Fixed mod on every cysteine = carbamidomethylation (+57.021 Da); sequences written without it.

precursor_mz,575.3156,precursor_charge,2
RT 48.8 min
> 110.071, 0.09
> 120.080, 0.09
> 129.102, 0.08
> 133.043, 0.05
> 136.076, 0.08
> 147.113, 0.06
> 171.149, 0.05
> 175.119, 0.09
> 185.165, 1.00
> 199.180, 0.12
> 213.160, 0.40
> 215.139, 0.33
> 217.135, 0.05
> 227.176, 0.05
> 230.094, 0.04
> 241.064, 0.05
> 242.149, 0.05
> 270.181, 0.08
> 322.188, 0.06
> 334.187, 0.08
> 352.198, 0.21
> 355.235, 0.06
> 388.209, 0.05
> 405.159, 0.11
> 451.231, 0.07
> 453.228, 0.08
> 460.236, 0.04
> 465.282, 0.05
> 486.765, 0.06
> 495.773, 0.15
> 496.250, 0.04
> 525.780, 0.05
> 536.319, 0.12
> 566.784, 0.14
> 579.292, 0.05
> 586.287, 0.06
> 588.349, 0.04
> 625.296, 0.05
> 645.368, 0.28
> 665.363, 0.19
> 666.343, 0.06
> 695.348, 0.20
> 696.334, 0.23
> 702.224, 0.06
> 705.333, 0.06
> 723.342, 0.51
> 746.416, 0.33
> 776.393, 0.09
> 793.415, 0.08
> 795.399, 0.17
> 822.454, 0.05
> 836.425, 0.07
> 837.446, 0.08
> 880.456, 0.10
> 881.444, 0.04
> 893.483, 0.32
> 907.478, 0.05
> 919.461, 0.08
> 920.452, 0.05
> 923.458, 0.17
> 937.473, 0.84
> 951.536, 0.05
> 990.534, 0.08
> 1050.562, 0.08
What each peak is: 215.139 is y2, 352.198 is y3, 465.282 is y4, 536.319 is y5, 665.363 is y6, 793.415 is y7, 880.456 is y8, 937.473 is y9, 1050.562 is y10, 525.780 is y10(2+), 213.160 is b2, 270.181 is b3, 334.187 is y3-18, 776.393 is y7-17, 388.209 is y7-18(2+), 919.461 is y9-18, 920.452 is y9-17, 460.236 is y9-18(2+), 185.165 is a2, 322.188 is internal ALH, 451.231 is internal EALH, 110.071 is Imm-H
First choice: VLGSQEALHPV 99%
Modified residues: none
Elemental formula: C51H84N14O16
Share of listed intensity explained: 48%
Cleavages seen: 9 of 10
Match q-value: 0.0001
Observed mass: 1148.617 Da
Cleavage: one end was not made by the enzyme
Residues the ladder does not order: P10-V11

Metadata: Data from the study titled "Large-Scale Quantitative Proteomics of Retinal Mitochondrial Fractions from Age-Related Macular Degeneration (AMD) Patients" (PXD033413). Organism(s): Homo sapiens. The sample: material: retinal pigment epithelium, organelle-enriched fraction; clinical group: early AMD (Minnesota Grading System stage 2). The digestion used trypsin. Spectrometer: Orbitrap Fusion Lumos.